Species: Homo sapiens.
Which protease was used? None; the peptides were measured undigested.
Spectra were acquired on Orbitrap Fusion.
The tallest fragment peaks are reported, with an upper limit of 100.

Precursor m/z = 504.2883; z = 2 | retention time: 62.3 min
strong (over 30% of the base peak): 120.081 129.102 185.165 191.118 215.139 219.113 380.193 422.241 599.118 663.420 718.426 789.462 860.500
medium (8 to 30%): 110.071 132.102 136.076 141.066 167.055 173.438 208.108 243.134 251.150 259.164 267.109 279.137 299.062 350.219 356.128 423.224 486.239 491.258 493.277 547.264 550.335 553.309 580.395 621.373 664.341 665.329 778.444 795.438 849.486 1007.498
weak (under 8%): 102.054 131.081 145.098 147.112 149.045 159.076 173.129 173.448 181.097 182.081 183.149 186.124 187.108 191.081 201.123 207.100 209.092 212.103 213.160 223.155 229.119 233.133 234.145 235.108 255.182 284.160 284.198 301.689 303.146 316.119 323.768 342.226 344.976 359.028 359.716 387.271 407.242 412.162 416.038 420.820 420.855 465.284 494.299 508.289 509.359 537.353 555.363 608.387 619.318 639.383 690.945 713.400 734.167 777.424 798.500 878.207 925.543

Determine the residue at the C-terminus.
The residue is tyrosine (Y).

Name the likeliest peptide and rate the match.
FAAPLRGIY
Probability: 99%

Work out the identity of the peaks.
m/z 718.426: y6
m/z 120.081: imm. F
m/z 789.462: y7
m/z 219.113: b2
m/z 422.241: y8-NH3++
m/z 860.500: y8
m/z 191.118: a2
m/z 136.076: imm. Y
m/z 621.373: y5
m/z 491.258: y4-NH3
m/z 359.716: y6++
m/z 508.289: y4
m/z 537.353: int PLRGI
m/z 182.081: y1